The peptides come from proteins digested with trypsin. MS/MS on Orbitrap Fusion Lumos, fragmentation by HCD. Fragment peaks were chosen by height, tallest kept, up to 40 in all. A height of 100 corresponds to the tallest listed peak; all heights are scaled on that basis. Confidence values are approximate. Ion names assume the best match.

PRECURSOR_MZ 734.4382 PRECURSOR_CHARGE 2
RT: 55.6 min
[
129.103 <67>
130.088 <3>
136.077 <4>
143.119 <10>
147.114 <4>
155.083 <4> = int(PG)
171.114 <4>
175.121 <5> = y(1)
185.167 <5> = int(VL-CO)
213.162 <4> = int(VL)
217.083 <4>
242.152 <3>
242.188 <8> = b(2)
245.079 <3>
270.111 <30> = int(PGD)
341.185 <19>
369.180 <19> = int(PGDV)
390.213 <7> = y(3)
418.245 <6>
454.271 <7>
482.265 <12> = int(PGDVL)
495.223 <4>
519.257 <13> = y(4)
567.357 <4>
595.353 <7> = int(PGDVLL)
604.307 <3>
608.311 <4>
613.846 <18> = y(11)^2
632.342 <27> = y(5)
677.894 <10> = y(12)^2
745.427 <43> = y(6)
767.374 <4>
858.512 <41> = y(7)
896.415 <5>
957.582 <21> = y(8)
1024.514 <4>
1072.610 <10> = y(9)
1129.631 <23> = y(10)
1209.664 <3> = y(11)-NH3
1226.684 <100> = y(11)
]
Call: LKPGDVLLIENTR
Estimated confidence: high
Lower-ranked matches: -
PTMs: none | Monoisotopic mass: 1466.8457 Da | Mass error: +11.0 ppm | Matched intensity: 72% | Bond coverage: 11 of 12 | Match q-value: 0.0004 | Observed mass: 1466.862 Da | Order not fixed by the main ion series: N11-T12
Looks chimeric with: GLSEDTTEETLKESFDGSVR, 3+, precursor 734.02. Ions: b(2) 171.11, y(4) 418.25, y(7) 767.37, y(8) 896.42, y(9) 1024.51